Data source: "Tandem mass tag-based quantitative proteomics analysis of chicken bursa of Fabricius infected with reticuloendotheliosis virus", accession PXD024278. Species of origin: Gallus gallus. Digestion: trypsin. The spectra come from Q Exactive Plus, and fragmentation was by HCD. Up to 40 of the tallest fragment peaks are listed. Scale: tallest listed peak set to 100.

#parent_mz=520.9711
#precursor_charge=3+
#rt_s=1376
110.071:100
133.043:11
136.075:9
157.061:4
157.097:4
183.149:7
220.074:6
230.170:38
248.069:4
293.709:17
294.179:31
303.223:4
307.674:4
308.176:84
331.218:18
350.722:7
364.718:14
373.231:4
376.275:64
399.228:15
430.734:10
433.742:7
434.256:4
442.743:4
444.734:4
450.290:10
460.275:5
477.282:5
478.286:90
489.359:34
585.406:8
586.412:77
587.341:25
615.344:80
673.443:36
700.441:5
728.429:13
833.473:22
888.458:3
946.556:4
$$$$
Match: (+229.16)-TFHLC(+57.02)SPLK(+229.16), very high, 99%
Modified residues: a TMT 6/10/11-plex tag on the N-terminus, carbamidomethylation on C5 and a TMT 6/10/11-plex tag on K9
Theoretical neutral mass: 1559.8900 Da
Share of listed intensity explained: 83%
Bonds covered: 8 of 8
Species: Gallus gallus
Observed mass: 1559.891 Da
Residues whose order the peaks leave open: none
Fragment assignments: [(376.28, "y(1) +K(+229.16)"), (489.36, "y(2) +L"), (586.41, "y(3) +P"), (293.71, "y(3)++"), (673.44, "y(4) +S"), (833.47, "y(5) +C(+57.02)"), (946.56, "y(6) +L"), (331.22, "b(1) +(+229.16)-T"), (478.29, "b(2) +F"), (615.34, "b(3) +H"), (308.18, "b(3)++"), (728.43, "b(4) +L"), (364.72, "b(4)++"), (888.46, "b(5) +C(+57.02)"), (444.73, "b(5)++"), (460.28, "b(2)-H2O"), (303.22, "a(1)"), (450.29, "a(2)"), (220.07, "internal-C(+57.02)S-CO"), (248.07, "internal-C(+57.02)S"), (110.07, "H immonium"), (133.04, "C(cam) immonium"), (230.17, "cleaved tag")]